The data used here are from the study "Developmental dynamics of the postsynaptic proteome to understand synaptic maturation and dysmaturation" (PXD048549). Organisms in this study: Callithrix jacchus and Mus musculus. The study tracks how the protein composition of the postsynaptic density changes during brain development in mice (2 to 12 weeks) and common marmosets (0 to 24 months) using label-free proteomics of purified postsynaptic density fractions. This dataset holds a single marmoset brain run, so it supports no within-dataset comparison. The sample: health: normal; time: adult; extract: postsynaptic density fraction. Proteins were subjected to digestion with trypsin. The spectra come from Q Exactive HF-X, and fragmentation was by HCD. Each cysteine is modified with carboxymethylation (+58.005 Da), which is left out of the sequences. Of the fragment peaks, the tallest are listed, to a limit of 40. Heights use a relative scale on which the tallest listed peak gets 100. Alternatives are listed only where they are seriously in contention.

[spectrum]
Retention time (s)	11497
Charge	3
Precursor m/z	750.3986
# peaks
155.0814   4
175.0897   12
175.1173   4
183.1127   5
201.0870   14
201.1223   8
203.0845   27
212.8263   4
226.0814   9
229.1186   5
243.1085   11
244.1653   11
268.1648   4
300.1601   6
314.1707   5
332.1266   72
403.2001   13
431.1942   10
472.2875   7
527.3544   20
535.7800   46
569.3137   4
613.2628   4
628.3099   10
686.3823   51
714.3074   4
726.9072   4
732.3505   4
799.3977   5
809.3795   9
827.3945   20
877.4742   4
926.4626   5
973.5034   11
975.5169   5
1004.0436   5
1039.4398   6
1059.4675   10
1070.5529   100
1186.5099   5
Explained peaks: y5 527.3544, y14^2+ 726.9072, y17^2+ 877.4742, y20^2+ 1004.0436, b2 243.1085, b2-NH3 226.0814
Plausible peptides: {"NQGPVATEPDKDQGSVVPGLLK": "possible, 60%", "something unlisted": "possible, 40%"}
Observed mass: 2248.174 Da
Further peaks fit a co-eluting peptide: MAEVPPSEAMTLPK/2 at m/z 750.87, with b2 203.0845, y2 244.1653, b3 332.1266, b4 431.1942, y9 973.5034, y10 1070.5529